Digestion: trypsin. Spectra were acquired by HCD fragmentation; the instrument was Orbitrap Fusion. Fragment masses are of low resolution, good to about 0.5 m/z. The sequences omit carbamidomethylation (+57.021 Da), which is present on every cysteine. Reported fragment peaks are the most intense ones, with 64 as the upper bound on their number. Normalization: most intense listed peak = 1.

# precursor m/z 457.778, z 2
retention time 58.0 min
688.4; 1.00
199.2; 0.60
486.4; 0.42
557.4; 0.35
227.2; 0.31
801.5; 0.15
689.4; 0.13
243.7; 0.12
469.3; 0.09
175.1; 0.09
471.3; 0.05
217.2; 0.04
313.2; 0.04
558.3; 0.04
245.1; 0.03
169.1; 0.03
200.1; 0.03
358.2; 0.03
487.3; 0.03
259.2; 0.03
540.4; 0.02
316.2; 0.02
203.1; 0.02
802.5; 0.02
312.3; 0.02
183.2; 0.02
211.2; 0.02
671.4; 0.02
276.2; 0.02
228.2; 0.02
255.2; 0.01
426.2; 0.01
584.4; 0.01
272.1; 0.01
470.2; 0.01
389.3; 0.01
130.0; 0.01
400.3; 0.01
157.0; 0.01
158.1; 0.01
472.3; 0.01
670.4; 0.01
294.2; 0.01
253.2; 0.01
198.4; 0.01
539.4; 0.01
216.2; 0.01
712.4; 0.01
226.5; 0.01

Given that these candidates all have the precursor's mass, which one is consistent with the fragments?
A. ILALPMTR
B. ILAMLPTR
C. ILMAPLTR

C, which is ILMAPLTR. Matching b and y ions: 5 for A, 7 for B and 10 for C.

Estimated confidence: 95%
Labelled peaks:
- 175.1: y1
- 199.2: a2
- 227.2: b2
- 243.7: y4++
- 259.2: y2-NH3
- 358.2: b3
- 469.3: y4-NH3
- 470.2: y4-NH3 M+1
- 486.4: y4
- 487.3: y4 M+1
- 540.4: y5-NH3
- 557.4: y5
- 558.3: y5 M+1
- 688.4: y6
- 689.4: y6 M+1
- 801.5: y7
- 802.5: y7 M+1